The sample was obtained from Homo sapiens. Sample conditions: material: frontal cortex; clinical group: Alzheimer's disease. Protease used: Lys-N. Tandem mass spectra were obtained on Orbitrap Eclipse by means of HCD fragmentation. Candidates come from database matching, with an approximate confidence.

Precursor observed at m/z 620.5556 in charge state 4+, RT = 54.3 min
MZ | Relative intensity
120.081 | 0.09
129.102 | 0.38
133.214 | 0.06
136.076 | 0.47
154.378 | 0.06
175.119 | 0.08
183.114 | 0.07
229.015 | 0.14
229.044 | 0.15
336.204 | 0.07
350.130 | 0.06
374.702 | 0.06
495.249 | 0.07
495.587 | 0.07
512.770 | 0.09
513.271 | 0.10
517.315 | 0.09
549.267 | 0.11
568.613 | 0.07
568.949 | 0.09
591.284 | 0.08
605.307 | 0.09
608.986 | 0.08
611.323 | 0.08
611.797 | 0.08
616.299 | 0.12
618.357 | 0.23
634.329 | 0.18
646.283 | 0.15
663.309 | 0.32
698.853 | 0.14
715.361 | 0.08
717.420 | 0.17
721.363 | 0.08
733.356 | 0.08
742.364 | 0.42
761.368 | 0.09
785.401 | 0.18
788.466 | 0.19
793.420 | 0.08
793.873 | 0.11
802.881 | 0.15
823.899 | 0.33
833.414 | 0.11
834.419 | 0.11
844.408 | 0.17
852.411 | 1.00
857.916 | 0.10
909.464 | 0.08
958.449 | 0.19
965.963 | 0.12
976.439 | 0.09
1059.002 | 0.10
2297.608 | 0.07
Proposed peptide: KAYGENIGYSEKDRFQGRFDV, confident, 99%
Precursor error: +0.2 ppm
Matched intensity: 55%
Backbone bonds with an ion: 10 of 20
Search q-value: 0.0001
From protein: Sodium/potassium-transporting ATPase subunit beta-1 (ATP1B1, P05026)
Residues: 277-297
Protein's organism: Homo sapiens
Neutral mass: 2478.193 Da
Order not shown by the fragments: K1-Y3, G4-E5, K12-D13, R14-F15, Q16-V21
Fragment ions:
721.36 → y(6)
512.77 → y(8)++ +RF
634.33 → y(10)++ +KD
698.85 → y(11)++ +E
742.36 → y(12)++ +S
495.25 → y(12)+++
823.90 → y(13)++ +Y
852.41 → y(14)++ +G
568.61 → y(14)+++
1059.00 → y(18)++
549.27 → b(5)
663.31 → b(6) +N
833.41 → b(8) +IG
733.36 → y(12)-H2O++
183.11 → b(2)-NH3
646.28 → b(6)-NH3
616.30 → parent-NH3++++
120.08 → F immonium
136.08 → Y immonium
495.59 → y(12)+++ iso1
513.27 → y(8)++ iso1
568.95 → y(14)+++ iso1
834.42 → b(8) iso1